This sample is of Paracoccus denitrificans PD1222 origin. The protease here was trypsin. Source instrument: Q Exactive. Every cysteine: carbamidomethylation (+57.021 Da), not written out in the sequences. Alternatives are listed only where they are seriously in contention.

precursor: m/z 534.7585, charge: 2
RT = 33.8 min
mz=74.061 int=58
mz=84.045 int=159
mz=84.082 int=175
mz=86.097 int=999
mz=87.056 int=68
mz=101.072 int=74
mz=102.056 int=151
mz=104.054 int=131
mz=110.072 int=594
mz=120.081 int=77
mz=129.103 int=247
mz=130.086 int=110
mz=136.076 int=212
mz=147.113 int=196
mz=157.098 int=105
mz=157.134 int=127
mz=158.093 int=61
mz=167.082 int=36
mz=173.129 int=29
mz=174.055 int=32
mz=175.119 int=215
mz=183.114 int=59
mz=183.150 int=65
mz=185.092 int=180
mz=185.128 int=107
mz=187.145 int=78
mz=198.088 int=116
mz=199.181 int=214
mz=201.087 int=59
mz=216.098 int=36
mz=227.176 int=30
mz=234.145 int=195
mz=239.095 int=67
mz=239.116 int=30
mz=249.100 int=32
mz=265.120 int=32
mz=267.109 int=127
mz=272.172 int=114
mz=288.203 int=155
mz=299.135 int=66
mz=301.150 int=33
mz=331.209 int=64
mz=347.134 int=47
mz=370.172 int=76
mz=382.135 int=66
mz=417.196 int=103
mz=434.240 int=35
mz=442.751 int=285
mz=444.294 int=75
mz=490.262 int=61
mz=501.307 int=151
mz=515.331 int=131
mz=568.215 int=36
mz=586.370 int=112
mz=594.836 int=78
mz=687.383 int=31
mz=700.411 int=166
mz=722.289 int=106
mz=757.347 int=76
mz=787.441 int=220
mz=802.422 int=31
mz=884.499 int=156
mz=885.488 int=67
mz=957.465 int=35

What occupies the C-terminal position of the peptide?
Residue: lysine (K).

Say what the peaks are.
147.113 y1, 234.145 y2, 501.307 y5, 687.383 y6, 267.109 b2, 382.135 b3, 568.215 b4, 722.289 b6, 129.103 y1-H2O, 130.086 y1-NH3, 249.100 b2-H2O, 239.116 a2, 84.045 imm E-H2O, 84.082 imm K-NH3, 86.097 imm L/I, 102.056 imm E, 110.072 imm H

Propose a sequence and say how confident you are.
HEDWPGLSK
Chance of being right: 0.99
Lower-ranked matches: none

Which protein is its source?
Dihydrodipicolinate synthetase (Pden_3424, A1B7K1), residues 170 to 178.

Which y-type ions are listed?
y1, y2, y5 and y6.